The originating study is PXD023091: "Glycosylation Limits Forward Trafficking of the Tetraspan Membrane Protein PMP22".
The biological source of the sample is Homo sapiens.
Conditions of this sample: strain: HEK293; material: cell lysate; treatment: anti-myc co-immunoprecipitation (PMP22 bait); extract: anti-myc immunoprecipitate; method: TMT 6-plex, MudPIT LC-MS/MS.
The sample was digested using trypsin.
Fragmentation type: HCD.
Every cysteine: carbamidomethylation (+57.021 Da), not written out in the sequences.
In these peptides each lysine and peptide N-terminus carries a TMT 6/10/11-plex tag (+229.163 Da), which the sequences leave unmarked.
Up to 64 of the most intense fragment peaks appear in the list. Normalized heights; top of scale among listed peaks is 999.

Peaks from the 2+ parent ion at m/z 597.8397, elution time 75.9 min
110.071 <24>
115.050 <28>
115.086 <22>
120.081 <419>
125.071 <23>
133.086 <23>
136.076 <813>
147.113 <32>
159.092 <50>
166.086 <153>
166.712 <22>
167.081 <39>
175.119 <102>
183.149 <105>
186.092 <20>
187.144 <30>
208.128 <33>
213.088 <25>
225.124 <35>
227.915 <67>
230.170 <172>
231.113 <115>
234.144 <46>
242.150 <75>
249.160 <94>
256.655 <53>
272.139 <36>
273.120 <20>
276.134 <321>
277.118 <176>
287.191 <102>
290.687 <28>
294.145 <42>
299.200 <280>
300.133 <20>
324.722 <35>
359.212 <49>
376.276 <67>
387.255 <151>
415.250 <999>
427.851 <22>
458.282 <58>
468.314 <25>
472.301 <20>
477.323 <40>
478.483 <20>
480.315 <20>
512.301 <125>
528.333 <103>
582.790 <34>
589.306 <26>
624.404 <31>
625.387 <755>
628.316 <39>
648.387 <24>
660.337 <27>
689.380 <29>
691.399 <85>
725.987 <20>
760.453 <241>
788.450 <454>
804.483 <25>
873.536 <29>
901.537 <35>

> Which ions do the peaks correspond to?
- 166.086: y1 +F
- 294.145: y2 +Q
- 287.191: b1 +G
- 415.250: b2 +Q
- 512.301: b3 +P
- 625.387: b4 +I
- 788.450: b5 +Y
- 901.537: b6 +I
- 276.134: y2-H2O
- 277.118: y2-NH3
- 387.255: a2
- 760.453: a5
- 873.536: a6
- 242.150: int. IQ
- 120.081: imm. F
- 136.076: imm. Y
- 230.170: tag ion

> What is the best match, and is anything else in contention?
  GQPIYIQF | high